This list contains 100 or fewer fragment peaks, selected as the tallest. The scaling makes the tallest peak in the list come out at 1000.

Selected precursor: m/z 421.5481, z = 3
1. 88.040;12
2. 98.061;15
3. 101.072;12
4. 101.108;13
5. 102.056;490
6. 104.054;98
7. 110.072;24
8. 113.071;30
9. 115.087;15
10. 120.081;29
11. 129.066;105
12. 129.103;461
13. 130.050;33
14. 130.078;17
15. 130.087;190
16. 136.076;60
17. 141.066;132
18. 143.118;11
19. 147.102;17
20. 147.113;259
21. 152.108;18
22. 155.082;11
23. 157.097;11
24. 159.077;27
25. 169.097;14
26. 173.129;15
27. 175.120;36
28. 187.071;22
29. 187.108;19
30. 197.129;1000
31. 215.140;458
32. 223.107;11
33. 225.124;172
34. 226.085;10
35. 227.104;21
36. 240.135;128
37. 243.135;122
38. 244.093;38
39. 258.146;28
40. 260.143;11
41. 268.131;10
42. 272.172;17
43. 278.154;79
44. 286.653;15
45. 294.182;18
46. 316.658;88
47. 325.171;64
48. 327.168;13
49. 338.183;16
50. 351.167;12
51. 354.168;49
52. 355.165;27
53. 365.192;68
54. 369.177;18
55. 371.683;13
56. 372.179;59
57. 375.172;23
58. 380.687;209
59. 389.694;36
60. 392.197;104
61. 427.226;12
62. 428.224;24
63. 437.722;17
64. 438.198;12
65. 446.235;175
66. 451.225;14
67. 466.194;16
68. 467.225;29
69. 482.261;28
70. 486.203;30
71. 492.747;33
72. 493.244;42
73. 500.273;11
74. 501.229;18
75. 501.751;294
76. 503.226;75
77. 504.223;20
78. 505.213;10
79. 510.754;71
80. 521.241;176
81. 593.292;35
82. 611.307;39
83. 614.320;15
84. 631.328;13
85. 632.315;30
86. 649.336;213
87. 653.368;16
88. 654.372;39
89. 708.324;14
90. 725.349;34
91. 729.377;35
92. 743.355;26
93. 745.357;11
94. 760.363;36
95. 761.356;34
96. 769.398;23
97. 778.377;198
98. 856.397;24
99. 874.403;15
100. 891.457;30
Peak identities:
147.113	y1 +K
278.154	y2 +M
392.197	y3 +N
521.241	y4 +E
649.336	y5 +K
325.171	y5++
778.377	y6 +E
389.694	y6++
891.457	y7 +L
446.235	y7++
510.754	y8++ +E
243.135	b2 +EL
372.179	b3 +E
493.244	b8++
129.103	y1-H2O
130.087	y1-NH3
260.143	y2-H2O
375.172	y3-NH3
503.226	y4-H2O
631.328	y5-H2O
632.315	y5-NH3
316.658	y5-NH3++
760.363	y6-H2O
761.356	y6-NH3
380.687	y6-H2O++
437.722	y7-NH3++
501.751	y8-H2O++
225.124	b2-H2O
354.168	b3-H2O
102.056	a1
215.140	a2
240.135	int. EK-H2O
244.093	int. EN
258.146	int. EK
500.273	int. ELEK
501.229	int. EKEN
101.108	immonium K
104.054	immonium M
Hits: {"ELELEKENMK": 0.99}
Modified residues: none
Chemical formula: C53H91N13O20S
Calculated mass: 1261.6224 Da
Mass error: +0.1 ppm
Matched intensity: 65%
Cleavages seen: 8 of 9
From protein: Transcription elongation factor (FUG_LOCUS258000, A0A2H3FT26)
Position in protein: 243-252
Organism: Gibberella zeae
Observed mass: 1261.622 Da
Order not fixed by the main ion series: E1-L2

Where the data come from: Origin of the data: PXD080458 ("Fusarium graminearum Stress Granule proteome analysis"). Organism(s): Fusarium graminearum. Sample details: extract: stress granule-enriched fraction. Digested with trypsin. The experiment used Q Exactive as its mass spectrometer.